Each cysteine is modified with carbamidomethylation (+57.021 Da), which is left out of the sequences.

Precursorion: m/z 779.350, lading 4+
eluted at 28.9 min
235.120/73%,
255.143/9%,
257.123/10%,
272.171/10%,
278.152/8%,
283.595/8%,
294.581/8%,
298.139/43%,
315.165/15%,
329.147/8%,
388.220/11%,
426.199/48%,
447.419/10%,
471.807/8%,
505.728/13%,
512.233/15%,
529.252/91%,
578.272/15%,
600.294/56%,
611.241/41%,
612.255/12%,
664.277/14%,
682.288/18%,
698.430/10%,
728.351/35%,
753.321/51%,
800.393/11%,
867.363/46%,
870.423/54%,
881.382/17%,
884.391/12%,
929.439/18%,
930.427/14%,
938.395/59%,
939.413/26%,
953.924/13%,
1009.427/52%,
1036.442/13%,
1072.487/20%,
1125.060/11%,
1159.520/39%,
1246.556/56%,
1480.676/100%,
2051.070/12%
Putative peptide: AGQPHSSSDAAQAPAEQPHSSSDAAQAPCPR at M+1
Conf.: 80%
Lower-ranked matches: AGQPHSSSDAAQAPAEQ[Deamidated]PHSSSDAAQAPCPR (10%)
Species: Homo sapiens; Precursor neutral mass: 3113.371 Da (M+1 peak)
Annotated peaks (best match): 272.171 [y2]; 529.252 [y4]; 600.294 [y5]; 728.351 [y6]; 870.423 [y8]; 1072.487 [y10]; 1159.520 [y11]; 1246.556 [y12]; 1480.676 [y14]; 257.123 [b3]; 578.272 [b6]; 867.363 [b9]; 938.395 [b10]; 1009.427 [b11]; 753.321 [b16 2+]; 255.143 [y2-NH3]; 512.233 [y4-NH3]; 235.120 [int. PH]; 298.139 [int. PAE]; 329.147 [int. AEQ]; 426.199 [int. PAEQ]; 611.241 [int. PHSSSD]

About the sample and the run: Sample: Homo sapiens. Conditions of this sample: material: colon mucosa biopsy (sigmoid); clinical group: ulcerative colitis (non-inflamed tissue); method: nanoLC C18, Q Exactive Plus, positive DDA, label-free. Peptides were generated by digestion with trypsin. Peptide fragmentation: HCD.